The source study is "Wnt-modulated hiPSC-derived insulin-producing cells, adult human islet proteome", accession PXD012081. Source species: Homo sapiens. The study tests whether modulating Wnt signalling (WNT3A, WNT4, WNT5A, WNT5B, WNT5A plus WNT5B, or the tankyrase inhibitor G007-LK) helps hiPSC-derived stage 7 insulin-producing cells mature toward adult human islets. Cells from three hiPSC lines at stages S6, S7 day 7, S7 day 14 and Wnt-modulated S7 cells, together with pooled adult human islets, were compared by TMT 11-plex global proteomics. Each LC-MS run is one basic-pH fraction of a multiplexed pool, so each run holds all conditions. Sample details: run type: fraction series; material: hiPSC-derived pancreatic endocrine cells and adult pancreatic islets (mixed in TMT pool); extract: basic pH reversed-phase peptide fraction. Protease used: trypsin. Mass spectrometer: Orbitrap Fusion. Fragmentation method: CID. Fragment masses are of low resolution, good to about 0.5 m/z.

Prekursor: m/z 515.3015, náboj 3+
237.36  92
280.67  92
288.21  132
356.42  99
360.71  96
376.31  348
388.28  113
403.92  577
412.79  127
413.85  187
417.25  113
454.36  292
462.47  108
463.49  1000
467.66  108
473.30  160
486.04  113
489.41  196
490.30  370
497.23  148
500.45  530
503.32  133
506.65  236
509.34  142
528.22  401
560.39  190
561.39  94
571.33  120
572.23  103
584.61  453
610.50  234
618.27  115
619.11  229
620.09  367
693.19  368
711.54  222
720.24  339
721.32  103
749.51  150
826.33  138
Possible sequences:
* [TMT6plex]-GLPITITESDIR: firm
Theoretical neutral mass: 1542.8820 Da
Precursor mass error: +0.4 ppm
Cleavages seen: 8 of 11
Organism: Homo sapiens
Observed mass: 1542.883 Da
Order taken from the database: G1-P3, I11-R12
Fragment ions:
y2	288.21
y4	490.30
y5	619.11
y6	720.24
y6^2+	360.71
y7^2+	417.25
y8^2+	467.66
b3	497.23
b4	610.50
b5	711.54
b6^2+	412.79
b7^2+	463.49
b8^2+	528.22
b9^2+	571.33
y4-NH3	473.30
b6-H2O^2+	403.92
b7-H2O^2+	454.36
b10-H2O^2+	620.09
precursor-H2O^3+	509.34
y6 isotope	721.32